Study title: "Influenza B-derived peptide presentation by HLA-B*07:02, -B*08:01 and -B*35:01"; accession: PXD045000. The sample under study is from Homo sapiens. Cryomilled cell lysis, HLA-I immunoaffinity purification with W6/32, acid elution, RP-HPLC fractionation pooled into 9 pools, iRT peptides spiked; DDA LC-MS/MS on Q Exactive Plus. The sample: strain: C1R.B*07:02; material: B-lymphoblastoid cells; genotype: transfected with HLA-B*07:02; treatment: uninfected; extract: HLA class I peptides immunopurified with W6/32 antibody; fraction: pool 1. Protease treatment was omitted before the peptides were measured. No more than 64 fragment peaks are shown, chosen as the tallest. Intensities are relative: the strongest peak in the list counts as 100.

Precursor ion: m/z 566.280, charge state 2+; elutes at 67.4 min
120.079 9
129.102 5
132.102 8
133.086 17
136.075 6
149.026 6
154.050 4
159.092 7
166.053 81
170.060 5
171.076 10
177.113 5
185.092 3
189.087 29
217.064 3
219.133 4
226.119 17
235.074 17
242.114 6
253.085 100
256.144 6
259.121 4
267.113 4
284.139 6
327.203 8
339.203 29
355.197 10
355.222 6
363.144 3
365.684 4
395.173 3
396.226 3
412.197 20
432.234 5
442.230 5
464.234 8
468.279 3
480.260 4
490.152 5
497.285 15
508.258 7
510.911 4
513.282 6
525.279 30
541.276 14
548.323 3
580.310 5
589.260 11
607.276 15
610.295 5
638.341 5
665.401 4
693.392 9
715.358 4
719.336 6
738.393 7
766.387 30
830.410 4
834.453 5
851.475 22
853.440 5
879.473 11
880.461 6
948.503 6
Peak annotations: y1 166.053, y2 253.085, y6 607.276, b2 284.139, b3 412.197, b4 525.279, b7 766.387, b8 879.473, y2-CH4SO 189.087, y2-H2O 235.074, y6-H2O 589.260, y8-H2O 830.410, b3-NH3 395.173, b4-NH3 508.258, a2 256.144, a4 497.285, a7 738.393, a8 851.475, int PS 185.092, int PQ 226.119, int PSG 242.114, int PQL 339.203, int LPSG 355.197, int PSGLS 442.230, int PQLPSG 580.310, imm W 159.092
Best match: WPQLPSGLSM(+15.99)
ID confidence: confident
Could also be: nothing close
Modified residues: oxidation on M10
Theoretical neutral mass: 1130.5430 Da
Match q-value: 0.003
From protein: Gasdermin-D (GSDMD, P57764)
Protein's organism: Homo sapiens
Neutral mass: 1130.545 Da
Stretches of unproven order: W1-P2, P5-G7